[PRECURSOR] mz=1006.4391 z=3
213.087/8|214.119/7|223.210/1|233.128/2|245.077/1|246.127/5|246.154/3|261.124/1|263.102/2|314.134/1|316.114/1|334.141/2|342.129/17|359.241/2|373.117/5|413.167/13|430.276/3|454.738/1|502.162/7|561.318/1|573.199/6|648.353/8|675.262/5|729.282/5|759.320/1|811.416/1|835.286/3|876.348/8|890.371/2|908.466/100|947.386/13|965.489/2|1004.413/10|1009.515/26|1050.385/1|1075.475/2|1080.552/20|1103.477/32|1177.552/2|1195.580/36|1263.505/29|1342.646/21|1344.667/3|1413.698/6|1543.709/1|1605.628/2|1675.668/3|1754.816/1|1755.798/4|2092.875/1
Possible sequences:
- NVMC(cam)SHFAGVC(cam)PDEAFDATPYSMAIAR (0.99)
Mods: carbamidomethylation on C4 and carbamidomethylation on C11 | Chemical formula: C129H193N35O41S4 | Protein match: Putative ferredoxin-dependent sulfite reductase (sir, A0A060HMR1) | Protein positions: 147-173 | Taxon: Nitrososphaera viennensis | Measured neutral mass: 3016.295 Da | Order not fixed by the main ion series: N1-V2, M3-H6, P12-E14, A26-R27
Peak assignments:
213.087	internal PD
214.119	b2
233.128	internal PY-28
245.077	internal DE
246.154	y2
261.124	internal PY
263.102	internal FD
316.114	internal DEA
334.141	internal AFD
342.129	internal PDE
359.241	y3
373.117	internal C(cam)PD
413.167	internal PDEA
430.276	y4
454.738	y8^2
502.162	internal C(cam)PDE
561.318	y5
648.353	y6
675.262	internal PDEAFD
729.282	b6
811.416	y7
876.348	b7
908.466	y8
947.386	b8
1004.413	b9
1009.515	y9
1080.552	y10
1103.477	b10
1195.580	y11
1263.505	b11
1342.646	y12
1413.698	y13
1675.668	b15
1754.816	y16

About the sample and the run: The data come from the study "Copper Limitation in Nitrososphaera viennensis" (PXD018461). The sample is from Nitrososphaera viennensis EN76. Experimental condition: strain: EN76; material: cells; treatment: copper limitation (TETA chelator); time: 13 days; extract: TRIzol protein extract. Enzyme: trypsin. Instrument: Q Exactive Plus. These are deconvoluted peaks, so an ion of higher charge, the precursor included, can appear at its 1+ m/z.